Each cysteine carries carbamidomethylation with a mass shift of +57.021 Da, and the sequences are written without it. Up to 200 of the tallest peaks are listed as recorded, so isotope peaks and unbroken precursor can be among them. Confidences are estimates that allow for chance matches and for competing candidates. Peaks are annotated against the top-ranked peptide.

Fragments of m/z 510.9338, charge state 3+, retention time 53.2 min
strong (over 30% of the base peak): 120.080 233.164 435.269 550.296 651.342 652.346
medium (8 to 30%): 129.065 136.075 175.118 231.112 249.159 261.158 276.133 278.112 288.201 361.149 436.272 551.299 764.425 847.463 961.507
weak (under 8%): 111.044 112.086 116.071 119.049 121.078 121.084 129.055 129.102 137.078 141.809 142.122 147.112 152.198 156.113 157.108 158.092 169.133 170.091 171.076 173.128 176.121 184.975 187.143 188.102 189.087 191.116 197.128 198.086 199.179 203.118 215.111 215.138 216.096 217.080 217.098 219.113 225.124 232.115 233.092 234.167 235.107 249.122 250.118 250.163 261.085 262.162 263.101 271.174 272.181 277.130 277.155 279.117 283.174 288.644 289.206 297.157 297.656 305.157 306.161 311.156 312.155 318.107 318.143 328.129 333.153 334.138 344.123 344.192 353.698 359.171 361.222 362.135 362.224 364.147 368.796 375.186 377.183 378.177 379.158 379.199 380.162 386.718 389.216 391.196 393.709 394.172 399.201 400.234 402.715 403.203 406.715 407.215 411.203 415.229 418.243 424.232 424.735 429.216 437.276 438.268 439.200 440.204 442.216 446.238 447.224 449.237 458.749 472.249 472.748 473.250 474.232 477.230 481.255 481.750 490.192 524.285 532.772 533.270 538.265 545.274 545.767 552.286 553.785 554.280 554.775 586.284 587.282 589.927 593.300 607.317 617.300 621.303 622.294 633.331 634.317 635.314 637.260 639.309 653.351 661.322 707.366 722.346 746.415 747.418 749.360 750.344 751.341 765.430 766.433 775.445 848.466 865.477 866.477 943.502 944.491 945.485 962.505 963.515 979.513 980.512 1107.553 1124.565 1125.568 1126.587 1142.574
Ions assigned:
immonium R-NH3 112.086
immonium F 120.080
immonium F 13C 121.084
b2 129.065
immonium Y 136.075
immonium Y 13C 137.078
y1-H2O 157.108
y1-NH3 158.092
y1 175.118
y1 13C 176.121
internal TL-CO 187.143
internal NT-CO 188.102
internal TD-CO 189.087
internal AF-CO 191.116
internal TL-H2O 197.128
internal NT-H2O 198.086
internal TL 215.138
internal NT 216.096
internal TD 217.080
internal NT 13C 217.098
internal AF 219.113
internal FI-CO 233.164
internal FI-CO 13C 234.167
internal DF-CO 235.107
internal IY-CO 249.159
internal YN-CO 250.118
internal IY-CO 13C 250.163
internal FI 261.158
internal FI 13C 262.162
internal DF 263.101
y2-NH3 271.174
b3 276.133
internal IY 277.155
internal YN 278.112
internal YN 13C 279.117
y2 288.201
y2 13C 289.206
internal YNT-H2O 361.149
a4 361.222
a4 13C 362.224
internal TDF 364.147
internal YNT 379.158
internal YNT 13C 380.162
b4 389.216
internal IYN 391.196
y3-NH3 418.243
y7-H2O²⁺ 424.232
y7-H2O²⁺ 13C 424.735
y3 435.269
y3 13C 436.272
y3 13C2 437.276
internal LTDF 477.230
y8-H2O²⁺ 481.255
y8-NH3²⁺ 481.750
y4-NH3 533.270
internal FIYN 538.265
y4 550.296
y4 13C 551.299
y5-H2O 633.331
y5-NH3 634.317
y5 651.342
y5 13C 652.346
y5 13C2 653.351
y6-H2O 746.415
y6-H2O 13C 747.418
b7-H2O 749.360
b7-NH3 750.344
b7-NH3 13C 751.341
y6 764.425
y6 13C 765.430
y6 13C2 766.433
y7-H2O 847.463
y7-H2O 13C 848.466
y7 865.477
y7 13C 866.477
y8-H2O 961.507
y8-H2O 13C 962.505
y8-H2O 13C2 963.515
y8 979.513
y8 13C 980.512
y9-H2O 1124.565
y9-H2O 13C 1125.568
y9 1142.574
Peptide call: GAFIYNTLTDFIR (near certain)
Modified residues: none
Elemental formula: C72H107N17O20
Monoisotopic mass: 1529.7878 Da
Mass error: -5.4 ppm
Intensity explained: 82%

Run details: The sample analysed here came from Homo sapiens. Cleavage enzyme: trypsin. Ion dissociation was performed by HCD.